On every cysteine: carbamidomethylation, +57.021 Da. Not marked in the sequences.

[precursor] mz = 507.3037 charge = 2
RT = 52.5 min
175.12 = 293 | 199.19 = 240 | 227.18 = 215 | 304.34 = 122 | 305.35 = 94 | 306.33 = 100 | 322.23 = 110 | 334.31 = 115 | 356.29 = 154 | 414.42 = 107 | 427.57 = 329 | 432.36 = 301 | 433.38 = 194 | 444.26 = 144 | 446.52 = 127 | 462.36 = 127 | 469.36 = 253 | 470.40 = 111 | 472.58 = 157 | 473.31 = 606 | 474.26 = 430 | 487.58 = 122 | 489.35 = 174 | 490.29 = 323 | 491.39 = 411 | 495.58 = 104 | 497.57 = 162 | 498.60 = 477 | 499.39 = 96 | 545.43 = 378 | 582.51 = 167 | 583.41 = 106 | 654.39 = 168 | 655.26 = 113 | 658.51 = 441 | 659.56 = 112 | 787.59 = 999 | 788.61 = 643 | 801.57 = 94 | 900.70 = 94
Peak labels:
y1 +R	175.12
y4 +AEG	432.36
y5 +L	545.43
y6 +L	658.51
y7 +E	787.59
y8 +L	900.70
b2 +LL	227.18
b3 +E	356.29
b4 +L	469.36
b5 +L	582.51
precursor-18^2	498.60
y6 isotope	659.56
y7 isotope	788.61
ID: LLELLAEGR [0.98]
Matched intensity: 48% | Backbone bonds with an ion: 6 of 8 | Organism: Mus musculus | Observed mass: 1012.593 Da

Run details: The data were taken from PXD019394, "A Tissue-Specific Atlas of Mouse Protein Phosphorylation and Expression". organism=Mus musculus. Proteolysis: trypsin. The peptide ions were fragmented by CID; the mass spectrometer was LTQ Orbitrap. Fragments were measured at unit resolution, so match them within 0.5 m/z.